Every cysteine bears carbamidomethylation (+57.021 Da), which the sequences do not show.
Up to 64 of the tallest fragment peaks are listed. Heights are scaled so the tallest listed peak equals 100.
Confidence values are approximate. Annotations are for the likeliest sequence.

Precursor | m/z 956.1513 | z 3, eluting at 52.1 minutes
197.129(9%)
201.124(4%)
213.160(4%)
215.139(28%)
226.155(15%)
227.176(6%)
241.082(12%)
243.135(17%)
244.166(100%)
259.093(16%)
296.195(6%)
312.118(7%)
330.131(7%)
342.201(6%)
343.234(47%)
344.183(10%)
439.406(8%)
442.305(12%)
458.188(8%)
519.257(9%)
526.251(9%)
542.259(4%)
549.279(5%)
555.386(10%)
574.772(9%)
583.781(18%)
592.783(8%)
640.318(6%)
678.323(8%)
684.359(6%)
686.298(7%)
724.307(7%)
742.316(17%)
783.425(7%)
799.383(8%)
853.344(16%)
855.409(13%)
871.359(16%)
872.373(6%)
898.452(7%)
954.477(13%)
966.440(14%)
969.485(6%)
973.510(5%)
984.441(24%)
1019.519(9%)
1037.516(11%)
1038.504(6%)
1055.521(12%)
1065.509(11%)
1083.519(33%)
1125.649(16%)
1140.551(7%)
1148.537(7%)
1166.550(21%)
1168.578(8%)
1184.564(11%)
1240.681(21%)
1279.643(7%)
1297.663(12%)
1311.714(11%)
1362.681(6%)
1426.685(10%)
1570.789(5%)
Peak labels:
- int VP, 197.129
- int VT, 201.124
- int LV, 213.160
- int TL, 215.139
- y2-H2O+, 226.155
- int IL, 227.176
- int EE-H2O, 241.082
- int EL, 243.135
- y2+, 244.166
- int EE, 259.093
- int VVP, 296.195
- int EEA-H2O, 312.118
- int EEA, 330.131
- int ELV, 342.201
- y3+, 343.234
- int TLE, 344.183
- y4+, 442.305
- b9++, 542.259
- y5+, 555.386
- b10-H2O++, 583.781
- b10++, 592.783
- b11-H2O++, 640.318
- b6-CH4SO+, 678.323
- b6-H2O+, 724.307
- b6+, 742.316
- b7-H2O+, 853.344
- b7+, 871.359
- b8-H2O+, 966.440
- b8+, 984.441
- b9-CH4SO+, 1019.519
- a9+, 1055.521
- b9-H2O+, 1065.509
- b9+, 1083.519
- y11+, 1125.649
- b10-H2O+, 1166.550
- b10+, 1184.564
- y12+, 1240.681
- b11-H2O+, 1279.643
- b11+, 1297.663
- y13+, 1311.714
- b12-CH4SO+, 1362.681
- b12+, 1426.685
ID: EPRPM(+15.99)DELVTLEEADGGS(+27.99)DILLVVPK
Confidence: 75%
Other possibilities: something else [25%]
Neutral mass: 2865.432 Da

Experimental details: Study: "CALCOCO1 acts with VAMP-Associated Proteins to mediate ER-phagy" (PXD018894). The sample was prepared from Homo sapiens. Conditions of this sample: strain: Flp-In T-REx HEK293; material: cell lysate; genotype: stable expression of EGFP-CALCOCO1; treatment: bait: EGFP-CALCOCO1; extract: GFP immunoprecipitate. The peptides come from proteins digested with trypsin. Note that the data were acquired on Q Exactive with HCD fragmentation.